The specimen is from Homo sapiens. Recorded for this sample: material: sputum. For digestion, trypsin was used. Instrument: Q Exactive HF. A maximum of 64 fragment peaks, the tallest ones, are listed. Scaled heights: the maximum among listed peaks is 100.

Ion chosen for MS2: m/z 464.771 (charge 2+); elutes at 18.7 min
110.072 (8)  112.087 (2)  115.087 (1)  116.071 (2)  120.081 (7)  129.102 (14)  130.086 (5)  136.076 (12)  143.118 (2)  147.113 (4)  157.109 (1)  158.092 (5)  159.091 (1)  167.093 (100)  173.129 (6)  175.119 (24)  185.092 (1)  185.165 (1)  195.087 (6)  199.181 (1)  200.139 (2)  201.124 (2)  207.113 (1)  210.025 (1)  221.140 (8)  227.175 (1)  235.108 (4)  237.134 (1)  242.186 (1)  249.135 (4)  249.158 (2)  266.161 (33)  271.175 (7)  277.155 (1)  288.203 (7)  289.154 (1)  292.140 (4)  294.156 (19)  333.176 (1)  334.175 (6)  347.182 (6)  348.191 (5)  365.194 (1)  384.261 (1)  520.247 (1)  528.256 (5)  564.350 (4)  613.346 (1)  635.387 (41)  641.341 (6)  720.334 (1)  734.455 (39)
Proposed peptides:
  H[Carbamidomethyl]VAYIIR	0.45
  [Carbamidomethyl]-HVAYIIR	0.45
The peaks do not settle the modification site.
Neutral mass: 927.527 Da
Peaks accounted for (best match): 167.093 a1; 635.387 y5; 734.455 y6; 266.161 a2; 175.119 y1; 294.156 b2; 136.076 immonium Y; 110.072 immonium H; 288.203 y2; 271.175 y2-NH3; 334.175 internal VAY; 347.182 b3-H2O; 641.341 b5; 348.191 internal AYI; 158.092 y1-NH3; 528.256 b4; 235.108 internal AY; 564.350 y4; 249.158 internal YI-CO; 112.087 immonium R-NH3; 199.181 internal II-CO; 227.175 internal II; 365.194 b3; 207.113 internal AY-CO; 277.155 internal YI; 613.346 a5; 384.261 y3-NH3; 157.109 y1-H2O